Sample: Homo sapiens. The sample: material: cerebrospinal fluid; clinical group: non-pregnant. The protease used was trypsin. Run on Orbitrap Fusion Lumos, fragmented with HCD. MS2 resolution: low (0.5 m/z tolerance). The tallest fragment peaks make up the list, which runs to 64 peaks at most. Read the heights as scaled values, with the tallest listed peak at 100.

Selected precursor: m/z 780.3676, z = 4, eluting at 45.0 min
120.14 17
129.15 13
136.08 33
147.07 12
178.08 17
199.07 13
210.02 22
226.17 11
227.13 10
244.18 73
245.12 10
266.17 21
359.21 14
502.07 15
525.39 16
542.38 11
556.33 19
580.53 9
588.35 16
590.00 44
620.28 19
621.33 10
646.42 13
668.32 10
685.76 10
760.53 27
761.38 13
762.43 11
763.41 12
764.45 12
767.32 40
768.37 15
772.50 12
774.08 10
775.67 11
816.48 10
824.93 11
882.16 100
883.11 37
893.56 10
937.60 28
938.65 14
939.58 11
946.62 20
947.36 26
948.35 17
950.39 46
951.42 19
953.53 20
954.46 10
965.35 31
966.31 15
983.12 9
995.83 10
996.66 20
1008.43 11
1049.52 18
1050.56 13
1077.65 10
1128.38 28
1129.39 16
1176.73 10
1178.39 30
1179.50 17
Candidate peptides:
#1 HQPQEFPTYVEPTNDEICEAFRKDPK, probability 0.99
Modified residues: none; Calculated mass: 3117.4502 Da; Mass error: -2.9 ppm; Intensity explained: 40%; Bonds covered: 11 of 25; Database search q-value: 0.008; Observed mass: 3117.441 Da
Labelled peaks:
120.14 17 imm. F
129.15 13 n/a
136.08 33 imm. Y
147.07 12 y_1
178.08 17 n/a
199.07 13 n/a
210.02 22 n/a
226.17 11 y_2-18
227.13 10 n/a
244.18 73 y_2
245.12 10 n/a
266.17 21 b_2
359.21 14 y_3
502.07 15 n/a
525.39 16 n/a
542.38 11 n/a
556.33 19 n/a
580.53 9 n/a
588.35 16 n/a
590.00 44 n/a
620.28 19 b_5
621.33 10 b_5 iso1
646.42 13 n/a
668.32 10 y_11^2+
685.76 10 n/a
760.53 27 n/a
761.38 13 n/a
762.43 11 n/a
763.41 12 n/a
764.45 12 n/a
767.32 40 b_6
768.37 15 b_6 iso1
772.50 12 n/a
774.08 10 n/a
775.67 11 n/a
816.48 10 n/a
824.93 11 n/a
882.16 100 y_15^2+
883.11 37 n/a
893.56 10 n/a
937.60 28 n/a
938.65 14 n/a
939.58 11 n/a
946.62 20 y_16^2+
947.36 26 n/a
948.35 17 n/a
950.39 46 n/a
951.42 19 n/a
953.53 20 n/a
954.46 10 n/a
965.35 31 b_8
966.31 15 b_8 iso1
983.12 9 n/a
995.83 10 y_17^2+
996.66 20 n/a
1008.43 11 n/a
1049.52 18 n/a
1050.56 13 n/a
1077.65 10 y_18^2+
1128.38 28 b_9 or y_19^2+
1129.39 16 n/a
1176.73 10 y_20^2+
1178.39 30 n/a
1179.50 17 n/a